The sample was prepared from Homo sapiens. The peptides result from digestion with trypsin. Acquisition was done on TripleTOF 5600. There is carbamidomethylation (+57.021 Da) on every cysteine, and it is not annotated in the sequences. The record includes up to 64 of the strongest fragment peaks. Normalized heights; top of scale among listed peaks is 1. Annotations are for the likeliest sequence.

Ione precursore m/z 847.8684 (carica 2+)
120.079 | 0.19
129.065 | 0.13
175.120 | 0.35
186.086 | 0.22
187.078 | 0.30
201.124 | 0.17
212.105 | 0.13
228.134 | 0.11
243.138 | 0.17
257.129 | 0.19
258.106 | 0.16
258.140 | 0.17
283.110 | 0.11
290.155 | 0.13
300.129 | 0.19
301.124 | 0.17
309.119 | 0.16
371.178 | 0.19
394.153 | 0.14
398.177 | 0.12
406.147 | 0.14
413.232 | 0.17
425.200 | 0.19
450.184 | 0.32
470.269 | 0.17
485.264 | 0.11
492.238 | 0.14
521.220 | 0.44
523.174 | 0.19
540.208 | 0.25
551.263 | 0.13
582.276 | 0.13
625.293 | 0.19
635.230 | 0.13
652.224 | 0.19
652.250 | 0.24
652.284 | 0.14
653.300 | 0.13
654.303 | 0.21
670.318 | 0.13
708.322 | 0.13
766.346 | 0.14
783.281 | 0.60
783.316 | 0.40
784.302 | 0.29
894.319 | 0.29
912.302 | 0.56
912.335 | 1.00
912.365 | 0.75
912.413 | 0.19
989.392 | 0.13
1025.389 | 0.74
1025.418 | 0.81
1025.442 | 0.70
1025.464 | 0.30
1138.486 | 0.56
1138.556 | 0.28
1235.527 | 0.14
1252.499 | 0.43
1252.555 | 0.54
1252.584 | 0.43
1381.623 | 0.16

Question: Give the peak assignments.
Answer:
175.12: y1
450.18: y3
521.22: y4
652.25: y5
783.28: y6
912.34: y7
1025.42: y8
1138.49: y9
1252.56: y10
258.11: b3
670.32: b7
635.23: y5-NH3
894.32: y7-H2O
1235.53: y10-NH3
540.21: b6-NH3
653.30: b7-NH3
1025.46: b10-H2O
300.13: GQN internal

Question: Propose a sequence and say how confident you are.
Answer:
- GEAGQNLLEMMACDR: secure, 99%

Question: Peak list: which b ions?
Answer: b3 and b7.

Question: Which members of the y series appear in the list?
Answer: y1, y3, y4, y5, y6, y7, y8, y9 and y10.

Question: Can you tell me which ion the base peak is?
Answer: The identity of the m/z 912.335 peak is y7: the last 7 residues (EMMACDR), charge 1+.

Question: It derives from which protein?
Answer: RANBP2-like and GRIP domain-containing protein 1 (RGPD1, P0DJD0), residues 328 to 342 (other genes whose proteins hold it: 4).